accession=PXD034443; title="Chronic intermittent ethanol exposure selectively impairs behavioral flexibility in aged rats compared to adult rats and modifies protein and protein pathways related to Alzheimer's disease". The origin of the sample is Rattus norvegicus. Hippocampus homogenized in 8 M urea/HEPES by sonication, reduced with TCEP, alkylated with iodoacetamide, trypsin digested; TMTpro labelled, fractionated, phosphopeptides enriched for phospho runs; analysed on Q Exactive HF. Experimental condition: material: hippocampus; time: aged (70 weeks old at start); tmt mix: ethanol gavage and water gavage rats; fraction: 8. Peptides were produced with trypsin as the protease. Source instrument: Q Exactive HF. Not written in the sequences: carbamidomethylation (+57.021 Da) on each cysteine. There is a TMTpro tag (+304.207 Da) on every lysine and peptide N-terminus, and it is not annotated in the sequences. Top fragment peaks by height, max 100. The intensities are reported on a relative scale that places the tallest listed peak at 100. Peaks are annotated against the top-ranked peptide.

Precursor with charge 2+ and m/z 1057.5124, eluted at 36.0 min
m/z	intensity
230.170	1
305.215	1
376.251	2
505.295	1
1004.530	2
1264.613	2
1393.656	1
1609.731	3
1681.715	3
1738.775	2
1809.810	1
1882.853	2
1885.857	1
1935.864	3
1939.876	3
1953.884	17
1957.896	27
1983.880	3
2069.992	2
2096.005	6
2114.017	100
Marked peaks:
- y9, 1264.613
- y10 +E, 1393.656
- y12 +SE, 1609.731
- y13 +E, 1738.775
- b1 +A, 376.251
- b2 +E, 505.295
- p, 2114.017
- cleaved tag, 305.215
Candidate: AESEEMETSQAGSK, carrying a sodium ion in place of a proton (+21.982 Da) at an undetermined site (40%)
Precursor neutral mass: 2113.010 Da